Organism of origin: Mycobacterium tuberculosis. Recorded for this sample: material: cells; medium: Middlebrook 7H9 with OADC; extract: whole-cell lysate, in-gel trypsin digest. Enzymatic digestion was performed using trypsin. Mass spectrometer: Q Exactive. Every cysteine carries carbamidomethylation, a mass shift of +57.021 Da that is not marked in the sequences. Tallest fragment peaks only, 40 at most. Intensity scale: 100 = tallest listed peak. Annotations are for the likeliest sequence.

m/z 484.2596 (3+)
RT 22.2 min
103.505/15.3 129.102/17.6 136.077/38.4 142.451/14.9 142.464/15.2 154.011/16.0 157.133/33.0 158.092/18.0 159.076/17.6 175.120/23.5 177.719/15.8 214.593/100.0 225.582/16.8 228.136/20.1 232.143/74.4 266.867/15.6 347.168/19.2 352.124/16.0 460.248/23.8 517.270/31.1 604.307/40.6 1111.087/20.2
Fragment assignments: [(232.143, "y2"), (604.307, "y6"), (136.077, "immonium Y"), (517.270, "y5"), (460.248, "y4"), (175.120, "y1"), (228.136, "VQ internal"), (347.168, "y3"), (158.092, "y1-NH3"), (159.076, "SA internal")]
Plausible peptides:
  KVVQYSAASGLDGR [90%]
Calculated mass: 1449.7576 Da | Share of listed intensity explained: 51% | Bond coverage: 6 of 13 | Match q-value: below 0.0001 | Residues the ladder does not order: K1-A8